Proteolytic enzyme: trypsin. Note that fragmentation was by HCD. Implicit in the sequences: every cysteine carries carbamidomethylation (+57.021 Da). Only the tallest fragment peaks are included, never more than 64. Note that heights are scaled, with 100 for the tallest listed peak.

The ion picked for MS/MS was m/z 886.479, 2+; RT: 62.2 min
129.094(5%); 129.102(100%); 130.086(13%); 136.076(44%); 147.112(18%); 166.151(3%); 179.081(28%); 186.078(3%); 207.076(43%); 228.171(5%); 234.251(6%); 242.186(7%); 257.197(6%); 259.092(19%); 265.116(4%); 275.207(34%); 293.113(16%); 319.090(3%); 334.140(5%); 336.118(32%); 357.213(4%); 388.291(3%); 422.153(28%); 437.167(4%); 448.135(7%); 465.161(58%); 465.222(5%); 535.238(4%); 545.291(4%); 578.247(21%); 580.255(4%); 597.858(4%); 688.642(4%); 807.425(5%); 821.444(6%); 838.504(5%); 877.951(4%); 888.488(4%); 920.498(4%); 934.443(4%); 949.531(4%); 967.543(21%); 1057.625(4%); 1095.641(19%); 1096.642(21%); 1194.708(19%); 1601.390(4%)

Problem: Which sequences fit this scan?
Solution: [Carbamyl]-YEEIVKEVSTYIKK
Est. probability: 99%

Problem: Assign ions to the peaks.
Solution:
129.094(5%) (n/a); 129.102(100%) (y1-18); 130.086(13%) (y1-17); 136.076(44%) (imm. Y); 147.112(18%) (y1); 166.151(3%) (n/a); 179.081(28%) (a1); 186.078(3%) (n/a); 207.076(43%) (b1); 228.171(5%) (int VK); 234.251(6%) (n/a); 242.186(7%) (int IK); 257.197(6%) (y2-18); 259.092(19%) (int EE); 265.116(4%) (int TY); 275.207(34%) (y2); 293.113(16%) (n/a); 319.090(3%) (n/a); 334.140(5%) (n/a); 336.118(32%) (b2); 357.213(4%) (int VKE); 388.291(3%) (y3); 422.153(28%) (n/a); 437.167(4%) (a3); 448.135(7%) (n/a); 465.161(58%) (b3); 465.222(5%) (n/a); 535.238(4%) (n/a); 545.291(4%) (n/a); 578.247(21%) (b4); 580.255(4%) (n/a); 597.858(4%) (y10^2); 688.642(4%) (n/a); 807.425(5%) (n/a); 821.444(6%) (n/a); 838.504(5%) (y7); 877.951(4%) (n/a); 888.488(4%) (n/a); 920.498(4%) (n/a); 934.443(4%) (b7); 949.531(4%) (y8-18); 967.543(21%) (y8); 1057.625(4%) (n/a); 1095.641(19%) (y9); 1096.642(21%) (y9 isotope); 1194.708(19%) (y10); 1601.390(4%) (n/a)

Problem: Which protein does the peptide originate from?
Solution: Elongation factor 1-alpha 1 (EEF1A1, P68104), residues 167 to 180; number of other genes with the same peptide: 1.